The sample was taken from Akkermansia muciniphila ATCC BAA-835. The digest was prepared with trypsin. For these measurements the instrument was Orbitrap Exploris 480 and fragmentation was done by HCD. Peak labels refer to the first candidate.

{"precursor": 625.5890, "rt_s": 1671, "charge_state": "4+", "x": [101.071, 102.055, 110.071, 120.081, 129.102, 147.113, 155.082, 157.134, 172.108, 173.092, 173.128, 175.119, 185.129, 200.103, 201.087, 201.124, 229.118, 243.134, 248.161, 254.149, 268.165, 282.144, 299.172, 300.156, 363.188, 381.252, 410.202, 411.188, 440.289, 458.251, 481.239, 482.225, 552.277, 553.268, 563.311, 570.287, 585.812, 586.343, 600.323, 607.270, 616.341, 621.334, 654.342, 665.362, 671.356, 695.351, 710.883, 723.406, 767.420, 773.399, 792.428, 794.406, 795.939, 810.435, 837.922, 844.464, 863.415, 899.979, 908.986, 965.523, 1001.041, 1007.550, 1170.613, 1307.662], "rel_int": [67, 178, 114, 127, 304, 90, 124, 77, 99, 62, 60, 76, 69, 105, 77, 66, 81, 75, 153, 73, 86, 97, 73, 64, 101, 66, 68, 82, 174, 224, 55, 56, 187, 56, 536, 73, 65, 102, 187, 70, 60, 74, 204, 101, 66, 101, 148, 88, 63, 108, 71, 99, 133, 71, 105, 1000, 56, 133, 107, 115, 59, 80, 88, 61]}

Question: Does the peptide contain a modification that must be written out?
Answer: No.

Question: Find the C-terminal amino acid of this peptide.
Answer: R = arginine.

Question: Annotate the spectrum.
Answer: {"175.119": "y1", "458.251": "y3", "586.343": "y4", "723.406": "y5", "1007.550": "y8", "1170.613": "y9", "585.812": "y9^2+", "1307.662": "y10", "654.342": "y10^2+", "710.883": "y11^2+", "767.420": "y12^2+", "795.939": "y13^2+", "844.464": "y14^2+", "563.311": "y14^3+", "908.986": "y15^2+", "965.523": "y16^2+", "1001.041": "y17^2+", "200.103": "b2", "299.172": "b3", "570.287": "b6", "665.362": "b13^2+", "899.979": "y15-H2O^2+", "282.144": "b3-NH3", "410.202": "b4-H2O", "411.188": "b4-NH3", "481.239": "b5-H2O", "482.225": "b5-NH3", "552.277": "b6-H2O", "553.268": "b6-NH3", "794.406": "b8-H2O", "101.071": "a1", "172.108": "a2", "621.334": "prec-NH3^4+", "155.082": "int PG", "157.134": "int AL-CO", "173.092": "int EA-CO", "185.129": "int AL", "201.087": "int EA", "201.124": "int VE-CO", "229.118": "int VE", "243.134": "int LE", "268.165": "int PGI", "300.156": "int AVE", "381.252": "int PGIL", "102.055": "immonium E", "110.071": "immonium H"}

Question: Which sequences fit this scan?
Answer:
1) QAVEAALEPGILHYQGVHKPWR (confidence 0.99)